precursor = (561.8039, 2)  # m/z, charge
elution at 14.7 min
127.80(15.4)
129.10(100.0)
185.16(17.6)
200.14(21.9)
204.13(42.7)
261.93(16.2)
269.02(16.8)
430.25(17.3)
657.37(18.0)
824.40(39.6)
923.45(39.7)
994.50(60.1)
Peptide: KAVMQVFDGK, confident
Modified residues: none; Theoretical neutral mass: 1121.5903 Da; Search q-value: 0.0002; Source protein: tryptophan synthase (CPZ25_019830, A0A4P9CFC6); Position in protein: 174-183; Taxon: Eubacterium maltosivorans; Precursor neutral mass: 1121.593 Da; Order not fixed by the main ion series: Q5-V6, F7-D8, G9-K10
Ion assignments:
m/z 129.10: y1-H2O
m/z 200.14: b2
m/z 204.13: y2
m/z 430.25: b4
m/z 657.37: b6
m/z 824.40: y7
m/z 923.45: y8
m/z 994.50: y9

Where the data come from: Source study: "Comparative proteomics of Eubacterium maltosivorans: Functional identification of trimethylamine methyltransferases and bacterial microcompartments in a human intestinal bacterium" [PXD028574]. Source organism: Eubacterium maltosivorans. Cell pellets were sonicated, reduced (DTT), denatured (urea), alkylated (acrylamide), cleaned up by PAC on speedbeads, trypsin-digested overnight; peptides analysed by nanoLC-MS/MS on an Orbitrap Exploris 480. Sample details: material: cells; medium: basal medium with 2.5 g/L peptone and 2.5 g/L yeast extract; time: late exponential phase. For digestion, trypsin was used. Fragmentation by HCD; spectra measured on Orbitrap Exploris 480.